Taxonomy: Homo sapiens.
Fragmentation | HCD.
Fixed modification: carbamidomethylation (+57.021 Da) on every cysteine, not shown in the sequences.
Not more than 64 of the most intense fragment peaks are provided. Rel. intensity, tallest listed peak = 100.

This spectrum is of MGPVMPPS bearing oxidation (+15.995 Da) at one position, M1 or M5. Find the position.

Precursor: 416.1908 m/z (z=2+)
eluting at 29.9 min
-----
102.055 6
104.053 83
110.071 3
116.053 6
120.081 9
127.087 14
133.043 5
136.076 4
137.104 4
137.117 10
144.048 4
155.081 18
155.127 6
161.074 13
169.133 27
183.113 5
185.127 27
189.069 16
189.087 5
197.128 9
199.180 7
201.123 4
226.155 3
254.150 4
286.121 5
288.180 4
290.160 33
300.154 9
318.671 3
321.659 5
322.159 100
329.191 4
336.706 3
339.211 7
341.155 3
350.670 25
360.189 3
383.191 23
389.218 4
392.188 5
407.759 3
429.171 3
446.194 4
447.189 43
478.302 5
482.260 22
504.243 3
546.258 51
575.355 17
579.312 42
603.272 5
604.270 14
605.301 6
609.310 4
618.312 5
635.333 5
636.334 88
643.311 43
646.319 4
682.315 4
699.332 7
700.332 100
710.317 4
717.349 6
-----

MGPVM(+15.99)PPS, with M5 as the site. The fragment evidence, y4+ at 447.189, y5+ at 546.258 and y7+ at 700.332, agrees with M5 but not with M1.

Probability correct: 85%
Other candidates: MGPGERAGG (prob. 5%)
Assigned peaks (best match): 300.154 y3+, 447.189 y4+, 546.258 y5+, 643.311 y6+, 700.332 y7+, 189.069 b2+, 286.121 b3+, 383.191 y4-CH4SO+, 482.260 y5-CH4SO+, 579.312 y6-CH4SO+, 636.334 y7-CH4SO+, 682.315 y7-H2O+, 161.074 a2+, 254.150 GPV internal, 104.053 Imm-M